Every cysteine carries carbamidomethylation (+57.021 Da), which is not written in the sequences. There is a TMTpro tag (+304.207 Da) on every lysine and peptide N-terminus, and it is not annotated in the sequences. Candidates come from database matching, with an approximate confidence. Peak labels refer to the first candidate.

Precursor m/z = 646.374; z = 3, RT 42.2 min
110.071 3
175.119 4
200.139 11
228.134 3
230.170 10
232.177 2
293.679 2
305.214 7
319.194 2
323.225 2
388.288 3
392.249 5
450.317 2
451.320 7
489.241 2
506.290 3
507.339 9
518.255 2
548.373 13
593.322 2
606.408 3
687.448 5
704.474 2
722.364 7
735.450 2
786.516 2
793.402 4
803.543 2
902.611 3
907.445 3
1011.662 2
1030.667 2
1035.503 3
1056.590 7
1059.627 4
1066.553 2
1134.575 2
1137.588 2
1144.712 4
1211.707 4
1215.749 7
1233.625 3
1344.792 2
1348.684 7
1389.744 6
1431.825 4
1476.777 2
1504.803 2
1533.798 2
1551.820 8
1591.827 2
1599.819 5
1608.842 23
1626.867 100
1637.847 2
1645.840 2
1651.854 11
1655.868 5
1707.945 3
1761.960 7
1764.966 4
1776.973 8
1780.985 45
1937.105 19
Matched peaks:
305.21  whole tag
392.25  b1
451.32  y1
506.29  b2
548.37  y2
593.32  b3
687.45  y3-NH3
704.47  y3
722.36  b4
786.52  y4-NH3
793.40  b5
803.54  y4
902.61  y5
907.45  b6
1030.67  y6
1035.50  b7
1134.58  b8
1144.71  y7
1215.75  y8
1344.79  y9
1389.74  b10
1431.83  y10
1937.11  parent
Call: SNSEANQVVRPK (very strong, 99%)
Modifications: only the fixed ones | Theoretical neutral mass: 1936.0987 Da | Explained intensity: 26% | Backbone bonds with an ion: 11 of 11 | Protein match: E3 ubiquitin-protein ligase UBR3 (Ubr3, Q5U430) | Location: 1053-1064 | Taxon: Mus musculus | Order not fixed by the main ion series: none

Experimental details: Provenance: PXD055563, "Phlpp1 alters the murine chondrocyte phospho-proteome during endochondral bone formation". Organism of origin: Mus musculus. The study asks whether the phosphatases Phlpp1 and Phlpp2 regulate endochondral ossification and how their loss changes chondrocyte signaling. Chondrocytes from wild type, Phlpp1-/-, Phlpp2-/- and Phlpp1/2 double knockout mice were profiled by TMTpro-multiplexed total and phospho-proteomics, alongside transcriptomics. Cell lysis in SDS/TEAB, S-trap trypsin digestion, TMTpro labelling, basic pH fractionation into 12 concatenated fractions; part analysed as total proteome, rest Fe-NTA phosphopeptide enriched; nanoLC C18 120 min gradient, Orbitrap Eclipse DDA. Conditions of this sample: material: chondrocytes; extract: total protein (unenriched); fraction: 04. Digestion of the proteins employed trypsin.